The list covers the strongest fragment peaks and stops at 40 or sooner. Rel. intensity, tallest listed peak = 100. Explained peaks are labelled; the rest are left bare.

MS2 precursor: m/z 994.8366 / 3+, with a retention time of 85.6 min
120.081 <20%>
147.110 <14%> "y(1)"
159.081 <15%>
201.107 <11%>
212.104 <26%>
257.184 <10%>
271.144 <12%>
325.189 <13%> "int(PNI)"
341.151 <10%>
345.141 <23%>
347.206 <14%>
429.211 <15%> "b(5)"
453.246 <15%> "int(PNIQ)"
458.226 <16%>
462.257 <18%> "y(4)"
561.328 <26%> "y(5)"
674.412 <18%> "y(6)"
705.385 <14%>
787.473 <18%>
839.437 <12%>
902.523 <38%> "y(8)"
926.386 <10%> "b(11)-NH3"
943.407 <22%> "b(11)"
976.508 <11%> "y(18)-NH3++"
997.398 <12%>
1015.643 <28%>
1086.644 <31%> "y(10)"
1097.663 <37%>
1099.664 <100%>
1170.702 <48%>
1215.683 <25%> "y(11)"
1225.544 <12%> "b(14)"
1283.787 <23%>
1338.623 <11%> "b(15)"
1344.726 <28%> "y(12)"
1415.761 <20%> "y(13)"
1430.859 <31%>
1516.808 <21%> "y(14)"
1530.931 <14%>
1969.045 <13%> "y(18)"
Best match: SAGNVGDEGGVAPNIQTAEEALDLIVDSIK
Estimated confidence: 0.99
Molecular formula: C126H208N34O49
Calculated mass: 2981.4829 Da
Mass error: +1.7 ppm
Bond coverage: 15 of 29
Observed mass: 2981.488 Da
Peptide ends: one end was not made by the enzyme
Residues whose order the peaks leave open: S1-V5, G6-V11, P13-N14, A21-L22, D23-L24, D27-I29

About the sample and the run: Cleaved with trypsin.